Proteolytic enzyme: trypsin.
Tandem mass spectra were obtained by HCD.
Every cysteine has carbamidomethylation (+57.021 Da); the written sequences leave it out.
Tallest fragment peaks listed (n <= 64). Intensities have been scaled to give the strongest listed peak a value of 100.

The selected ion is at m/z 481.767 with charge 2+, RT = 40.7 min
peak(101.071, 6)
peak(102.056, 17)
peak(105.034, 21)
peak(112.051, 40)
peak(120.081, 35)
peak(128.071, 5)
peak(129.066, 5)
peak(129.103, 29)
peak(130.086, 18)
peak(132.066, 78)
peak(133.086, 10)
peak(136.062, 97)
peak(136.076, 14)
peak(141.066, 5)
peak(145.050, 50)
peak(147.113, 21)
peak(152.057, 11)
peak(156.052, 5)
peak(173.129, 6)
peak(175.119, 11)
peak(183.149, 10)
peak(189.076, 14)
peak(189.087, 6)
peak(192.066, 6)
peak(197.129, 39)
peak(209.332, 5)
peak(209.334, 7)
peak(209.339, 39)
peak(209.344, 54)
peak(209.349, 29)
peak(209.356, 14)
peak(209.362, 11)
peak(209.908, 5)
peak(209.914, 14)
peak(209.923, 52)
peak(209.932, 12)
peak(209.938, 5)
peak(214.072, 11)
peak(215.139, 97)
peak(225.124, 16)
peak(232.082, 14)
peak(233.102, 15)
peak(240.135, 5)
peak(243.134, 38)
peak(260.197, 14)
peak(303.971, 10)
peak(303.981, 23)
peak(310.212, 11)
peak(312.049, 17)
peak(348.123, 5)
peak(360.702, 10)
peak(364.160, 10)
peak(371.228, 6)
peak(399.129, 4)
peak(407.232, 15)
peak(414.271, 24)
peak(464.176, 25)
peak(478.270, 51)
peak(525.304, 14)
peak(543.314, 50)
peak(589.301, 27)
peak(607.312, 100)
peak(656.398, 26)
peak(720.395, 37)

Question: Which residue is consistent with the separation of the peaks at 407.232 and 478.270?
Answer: The observed gap, 71.038, agrees with the residue mass of alanine (A), 71.037.

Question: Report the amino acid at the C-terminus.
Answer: That is lysine (K).

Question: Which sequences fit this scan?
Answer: ELIEAM(ox)LK
Certainty: secure, 99%

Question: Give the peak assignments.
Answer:
  607.312 y5
  215.139 a2
  478.270 y4
  543.314 y5-CH4SO
  243.134 b2
  720.395 y6
  129.103 y1-H2O
  589.301 y5-H2O
  656.398 y6-CH4SO
  414.271 y4-CH4SO
  147.113 y1
  130.086 y1-NH3
  102.056 a1
  225.124 b2-H2O
  407.232 y3
  260.197 y2
  360.702 y6(2+)
  348.123 int(EAM(ox))

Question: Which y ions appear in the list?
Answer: y1, y2, y3, y4, y5 and y6.

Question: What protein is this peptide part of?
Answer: Lysosome membrane protein 2 (Scarb2, O35114), residues 154 to 161.

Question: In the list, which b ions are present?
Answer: b2.